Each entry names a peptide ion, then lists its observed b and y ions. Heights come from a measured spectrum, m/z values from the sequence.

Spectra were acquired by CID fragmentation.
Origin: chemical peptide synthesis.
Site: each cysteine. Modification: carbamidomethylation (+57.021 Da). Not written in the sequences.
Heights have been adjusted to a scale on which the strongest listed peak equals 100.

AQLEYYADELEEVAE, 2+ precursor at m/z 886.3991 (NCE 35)
1624.7377; I=7 b14
1572.6952; I=1 y13
1553.7006; I=100 b13
1459.6111; I=8 y12
1454.6322; I=71 b12
1330.5685; I=35 y11
1325.5896; I=41 b11
1196.5470; I=47 b10
1167.5052; I=71 y10
1083.4629; I=50 b9
1004.4418; I=55 y9
954.4203; I=27 b8
933.4047; I=41 y8
839.3934; I=53 b7
818.3778; I=26 y7
768.3563; I=78 b6
689.3352; I=39 y6
605.2930; I=51 b5
576.2512; I=20 y5
447.2086; I=16 y4
442.2296; I=23 b4
318.1660; I=6 y3
313.1870; I=6 b3

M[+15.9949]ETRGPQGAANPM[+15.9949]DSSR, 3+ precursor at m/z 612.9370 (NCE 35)
1226.5582; I=1 b12
1149.4954; I=1 y11
1129.5055; I=12 b11
1021.4367; I=8 y10
1015.4626; I=11 b10
964.4153; I=2 y9
944.4254; I=8 b9
893.3782; I=20 y8
873.3883; I=3 b8
845.3841; I=3 y16++
831.8459; I=1 b16++
822.3411; I=45 y7
816.3669; I=7 b7
788.3300; I=3 b15++
780.8628; I=19 y15++
744.8139; I=4 b14++
730.3390; I=3 y14++
708.2981; I=100 y6
688.3083; I=1 b6
687.3005; I=2 b13++
652.2884; I=3 y13++
623.7776; I=1 y12++
611.2454; I=1 y5
591.2555; I=1 b5
575.2513; I=1 y11++
565.2564; I=52 b11++
534.2341; I=6 b4
511.2220; I=6 y10++
508.2349; I=45 b10++
482.7113; I=3 y9++
472.7164; I=39 b9++
464.2100; I=17 y4
447.1927; I=4 y8++
437.1978; I=9 b8++
411.6742; I=18 y7++
408.6871; I=10 b7++
378.1329; I=1 b3
354.6527; I=50 y6++
349.1830; I=6 y3
344.6578; I=1 b6++
306.1263; I=1 y5++
296.1314; I=1 b5++
277.0853; I=3 b2
267.6207; I=1 b4++
262.1510; I=1 y2
175.1190; I=1 y1
175.0951; I=1 y3++

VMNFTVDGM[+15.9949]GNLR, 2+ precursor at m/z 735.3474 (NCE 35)
1370.6191; I=1 y12
1295.5759; I=11 b12
1239.5786; I=16 y11
1182.4918; I=9 b11
1125.5358; I=23 y10
978.4673; I=71 y9
877.4196; I=62 y8
864.3920; I=4 b8
807.3705; I=22 b7
778.3512; I=100 y7
692.3436; I=23 b6
685.8132; I=22 y12++
663.3243; I=55 y6
620.2930; I=42 y11++
606.3028; I=13 y5
593.2752; I=17 b5
563.2715; I=2 y10++
492.2275; I=13 b4
489.7373; I=2 y9++
459.2674; I=23 y4
439.2134; I=3 y8++
402.2459; I=4 y3
389.6793; I=2 y7++
345.1591; I=14 b3
332.1658; I=2 y6++
288.2030; I=10 y2
231.1162; I=4 b2

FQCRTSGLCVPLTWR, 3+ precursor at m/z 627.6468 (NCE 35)
1289.6671; I=1 y11
1209.5503; I=9 b10
1110.4819; I=2 b9
1101.5874; I=1 y9
1044.5659; I=11 y8
950.4512; I=6 b8
931.4818; I=9 y7
867.4323; I=2 y14++
837.3672; I=1 b7
803.4031; I=18 y13++
780.3458; I=1 b6
771.4512; I=15 y6
760.8710; I=4 b13++
723.3878; I=4 y12++
710.3472; I=5 b12++
693.3137; I=5 b5
672.3828; I=100 y5
653.8052; I=2 b11++
645.3372; I=3 y11++
605.2788; I=75 b10++
592.2661; I=16 b4
575.3300; I=6 y4
555.7446; I=23 b9++
475.7293; I=10 b8++
466.2446; I=7 y7++
462.2459; I=12 y3
436.1649; I=5 b3
419.1872; I=2 b7++
386.2292; I=5 y6++
361.1983; I=2 y2
347.1605; I=2 b5++
336.6950; I=26 y5++
288.1686; I=1 y4++
276.1343; I=7 b2
181.1028; I=1 y2++

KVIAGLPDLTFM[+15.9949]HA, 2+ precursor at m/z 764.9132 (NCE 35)
1400.7242; I=5 y13
1302.7126; I=17 b12
1301.6559; I=16 y12
1188.5718; I=20 y11
1155.6772; I=5 b11
1117.5347; I=27 y10
1060.5132; I=7 y9
1008.6088; I=6 b10
947.4291; I=100 y8
907.5612; I=7 b9
850.3763; I=2 y7
794.4771; I=16 b8
735.3494; I=26 y6
720.3894; I=25 b13++
679.4501; I=4 b7
651.3315; I=7 y12++
622.2654; I=7 y5
594.7896; I=2 y11++
582.3973; I=59 b6
578.3422; I=2 b11++
559.2710; I=1 y10++
521.2177; I=6 y4
474.2182; I=1 y8++
469.3133; I=7 b5
454.2842; I=4 b9++
412.2918; I=9 b4
374.1493; I=4 y3
341.2547; I=6 b3
340.2287; I=1 b7++
228.1707; I=1 b2
227.1139; I=2 y2

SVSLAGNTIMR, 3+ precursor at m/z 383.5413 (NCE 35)
762.3927; I=2 y7
730.3730; I=1 b8
691.3556; I=1 y6
634.3341; I=1 y5
629.3253; I=1 b7
531.2922; I=3 y10++
520.2912; I=3 y4
515.2824; I=3 b6
481.7580; I=72 y9++
458.2609; I=6 b5
438.2420; I=6 y8++
419.2435; I=10 y3
387.2238; I=1 b4
346.1814; I=6 y6++
317.6707; I=2 y5++
306.1594; I=100 y2
274.1397; I=4 b3
260.6492; I=1 y4++
210.1254; I=1 y3++
187.1077; I=71 b2
175.1190; I=10 y1

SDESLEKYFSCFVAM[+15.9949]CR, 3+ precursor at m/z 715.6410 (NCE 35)
1592.6937; I=1 b13
1493.6254; I=3 b12
1346.5569; I=5 b11
1193.4900; I=1 y9
1186.5262; I=5 b10
1099.4943; I=10 b9
1046.4216; I=8 y8
985.9021; I=8 b16++
959.3896; I=5 y7
952.4258; I=9 b8
907.4072; I=16 y14++
905.8868; I=14 b15++
863.8911; I=4 y13++
832.3691; I=18 b14++
807.3491; I=31 y12++
799.3589; I=27 y6
796.8505; I=43 b13++
789.3625; I=13 b7
747.3163; I=27 b12++
742.8278; I=6 y11++
678.7803; I=8 y10++
673.7821; I=10 b11++
661.2675; I=59 b6
652.2905; I=50 y5
597.2487; I=6 y9++
593.7668; I=4 b10++
553.2221; I=100 y4
550.2507; I=6 b9++
532.2249; I=4 b5
523.7145; I=11 y8++
482.1850; I=30 y3
480.1984; I=9 y7++
476.7166; I=1 b8++
419.1409; I=2 b4
400.1831; I=8 y6++
395.1849; I=2 b7++
335.1496; I=12 y2
332.1089; I=2 b3
326.6489; I=5 y5++
277.1147; I=2 y4++
203.0663; I=1 b2

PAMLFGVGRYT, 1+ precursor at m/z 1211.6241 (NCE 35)
1114.5714; I=4 y10
1092.5659; I=100 b10
1043.5343; I=4 y9
929.5026; I=47 b9
912.4938; I=15 y8
799.4097; I=6 y7
773.4014; I=3 b8
716.3800; I=10 b7
652.3413; I=5 y6
617.3116; I=9 b6
595.3198; I=1 y5
560.2901; I=4 b5
496.2514; I=3 y4
439.2299; I=1 y3
413.2217; I=3 b4